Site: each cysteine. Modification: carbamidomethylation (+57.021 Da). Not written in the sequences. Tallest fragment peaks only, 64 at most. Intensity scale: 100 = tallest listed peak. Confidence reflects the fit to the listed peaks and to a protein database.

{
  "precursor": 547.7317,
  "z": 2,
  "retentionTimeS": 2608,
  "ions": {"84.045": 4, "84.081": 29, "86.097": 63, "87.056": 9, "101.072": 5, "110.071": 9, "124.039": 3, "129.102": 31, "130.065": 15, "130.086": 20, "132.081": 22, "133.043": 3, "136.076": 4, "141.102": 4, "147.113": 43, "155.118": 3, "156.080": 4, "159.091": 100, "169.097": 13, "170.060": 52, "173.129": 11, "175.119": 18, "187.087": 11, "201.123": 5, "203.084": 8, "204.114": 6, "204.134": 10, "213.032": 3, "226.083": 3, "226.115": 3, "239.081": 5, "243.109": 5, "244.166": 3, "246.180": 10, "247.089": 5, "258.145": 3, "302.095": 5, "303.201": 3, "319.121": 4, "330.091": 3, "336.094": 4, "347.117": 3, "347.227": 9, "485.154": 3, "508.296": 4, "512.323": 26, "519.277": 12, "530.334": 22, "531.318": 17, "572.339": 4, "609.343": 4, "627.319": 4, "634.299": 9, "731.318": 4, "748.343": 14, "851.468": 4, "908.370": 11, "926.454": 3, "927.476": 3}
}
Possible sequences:
  WCNDGDTVK (prob. 0.99)
PTMs: only the fixed ones | Elemental formula: C45H67N13O17S | Monoisotopic mass: 1093.4499 Da | Precursor mass error: -0.9 ppm | Intensity explained: 43% | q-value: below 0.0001 | Measured neutral mass: 1093.449 Da | Order not fixed by the main ion series: G5-D6
Labelled peaks:
84.081  immonium K-17
87.056  immonium N
129.102  y1-18
130.086  y1-17
133.043  immonium C(cam)
147.113  y1
159.091  immonium W
246.180  y2
319.121  a2
347.117  b2
347.227  y3
519.277  y5
634.299  y6
731.318  y7-17
748.343  y7
908.370  y8

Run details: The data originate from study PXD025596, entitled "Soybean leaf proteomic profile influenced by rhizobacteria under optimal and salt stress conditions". Taxon: Glycine max. Experimental condition: material: leaf; setting: growth chamber, vermiculite; time: 28 days after planting. The enzyme used for digestion was trypsin. Measurements were performed with Q Exactive HF as the instrument.